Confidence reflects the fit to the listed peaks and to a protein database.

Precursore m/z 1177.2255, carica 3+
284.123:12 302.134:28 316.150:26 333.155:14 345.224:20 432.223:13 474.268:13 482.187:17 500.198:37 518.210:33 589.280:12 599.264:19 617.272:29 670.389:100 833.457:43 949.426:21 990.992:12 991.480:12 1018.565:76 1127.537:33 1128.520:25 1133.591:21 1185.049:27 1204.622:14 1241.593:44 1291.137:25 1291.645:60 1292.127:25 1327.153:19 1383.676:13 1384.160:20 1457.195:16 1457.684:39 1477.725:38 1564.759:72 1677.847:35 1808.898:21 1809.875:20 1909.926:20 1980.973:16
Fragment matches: 284.123 (VSD-H2O internal); 302.134 (VSD internal); 316.150 (b3); 333.155 (FNA internal); 345.224 (y3); 432.223 (VFNA internal); 474.268 (y4); 500.198 (b5-H2O); 518.210 (b5); 589.280 (a6); 599.264 (b6-H2O); 617.272 (b6); 670.389 (y6); 833.457 (y7); 949.426 (b9); 990.992 (y19²⁺); 1018.565 (y9); 1127.537 (y22²⁺); 1133.591 (y10); 1185.049 (y23²⁺); 1204.622 (y11); 1241.593 (y24²⁺); 1291.137 (y25²⁺); 1291.645 (y12); 1383.676 (y27²⁺); 1457.195 (y28²⁺); 1477.725 (y14); 1564.759 (y15); 1677.847 (y16); 1808.898 (y17); 1909.926 (y18); 1980.973 (y19)
Possible sequences:
1) SEVSDVFNAVIDGTDATMLSGESAN[Deamidated]GKYPVEAVR - near certain, 99%
Modifications: deamidation on N25; Precursor mass error: -0.6 ppm; Intensity explained: 84%; Protein's organism: Streptococcus mutans; Measured neutral mass: 3528.655 Da; Order not fixed by the main ion series: S1-V3, S4-D5, N8-A9, G13-D15, G21-E22, G26-K27, P29-V30, A32-R34

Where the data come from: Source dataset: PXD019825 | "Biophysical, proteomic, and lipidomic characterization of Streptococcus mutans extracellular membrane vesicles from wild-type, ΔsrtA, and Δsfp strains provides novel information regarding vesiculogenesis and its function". This one is from Streptococcus mutans serotype C. Peptides were produced with trypsin as the protease. Data acquired on Q Exactive HF.